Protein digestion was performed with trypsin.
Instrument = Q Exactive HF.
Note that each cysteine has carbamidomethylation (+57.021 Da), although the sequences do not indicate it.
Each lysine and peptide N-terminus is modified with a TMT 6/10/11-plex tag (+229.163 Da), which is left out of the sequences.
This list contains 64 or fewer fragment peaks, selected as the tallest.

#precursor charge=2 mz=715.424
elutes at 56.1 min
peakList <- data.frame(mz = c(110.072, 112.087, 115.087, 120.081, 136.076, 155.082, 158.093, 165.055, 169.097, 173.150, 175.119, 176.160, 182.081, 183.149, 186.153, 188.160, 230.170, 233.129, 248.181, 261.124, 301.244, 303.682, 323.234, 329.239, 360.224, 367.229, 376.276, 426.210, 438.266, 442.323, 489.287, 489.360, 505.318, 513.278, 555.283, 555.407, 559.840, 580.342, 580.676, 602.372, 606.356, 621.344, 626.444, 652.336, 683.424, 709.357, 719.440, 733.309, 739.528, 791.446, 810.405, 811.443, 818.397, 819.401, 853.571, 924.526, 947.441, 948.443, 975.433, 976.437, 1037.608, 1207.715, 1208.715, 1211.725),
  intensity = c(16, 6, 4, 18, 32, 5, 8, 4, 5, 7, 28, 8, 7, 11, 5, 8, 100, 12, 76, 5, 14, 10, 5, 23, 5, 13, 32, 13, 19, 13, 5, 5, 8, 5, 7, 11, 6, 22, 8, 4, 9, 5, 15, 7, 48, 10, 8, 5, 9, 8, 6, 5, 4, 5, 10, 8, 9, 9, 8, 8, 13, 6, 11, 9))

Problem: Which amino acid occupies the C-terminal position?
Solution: Arginine (R)

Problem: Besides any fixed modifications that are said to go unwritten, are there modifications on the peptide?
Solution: Yes. To report: oxidation on M10.

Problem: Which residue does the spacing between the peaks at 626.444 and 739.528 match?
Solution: Gap: 113.084 | Match: leucine or isoleucine (L/I) | Residue mass: 113.084

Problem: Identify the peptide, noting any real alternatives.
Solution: VILAINPSAM(+15.99)R
Assignment confidence: 0.99

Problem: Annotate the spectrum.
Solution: 175.12 y1; 329.24 b1; 442.32 b2; 555.41 b3; 626.44 b4; 739.53 b5; 853.57 b6; 158.09 y1-NH3; 513.28 y5-CH4SO; 811.44 y8-CH4SO; 924.53 y9-CH4SO; 1037.61 y10-CH4SO; 301.24 a1; 683.42 p-CH4SO^2; 112.09 immonium R-NH3; 230.17 intact tag

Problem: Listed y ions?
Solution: y1.

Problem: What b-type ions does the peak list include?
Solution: b1, b2, b3, b4, b5 and b6.